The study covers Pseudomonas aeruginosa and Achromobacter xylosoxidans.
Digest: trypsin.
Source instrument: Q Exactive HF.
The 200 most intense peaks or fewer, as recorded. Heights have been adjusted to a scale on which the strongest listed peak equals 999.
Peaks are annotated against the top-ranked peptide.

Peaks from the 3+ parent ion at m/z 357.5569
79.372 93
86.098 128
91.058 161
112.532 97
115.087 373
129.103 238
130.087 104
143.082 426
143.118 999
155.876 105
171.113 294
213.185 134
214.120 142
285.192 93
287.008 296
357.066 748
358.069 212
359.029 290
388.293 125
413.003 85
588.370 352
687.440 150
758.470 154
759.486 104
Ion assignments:
mz,ion
86.098,Imm-L/I
115.087,int(AA-CO)
129.103,y1-H2O
130.087,y1-NH3
143.082,int(AA)
143.118,a2
171.113,b2
214.120,int(AAA)
388.293,y3
588.370,y5
687.440,y6
758.470,y7
Best candidate: AVAAAVAELKK (very high)
Mods: none | Calculated monoisotopic mass: 1069.6495 Da | Error: -0.6 ppm | Bond coverage: 5 of 10 | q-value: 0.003 | Protein match: Chaperonin GroEL (groL, A0A2T5CXS4)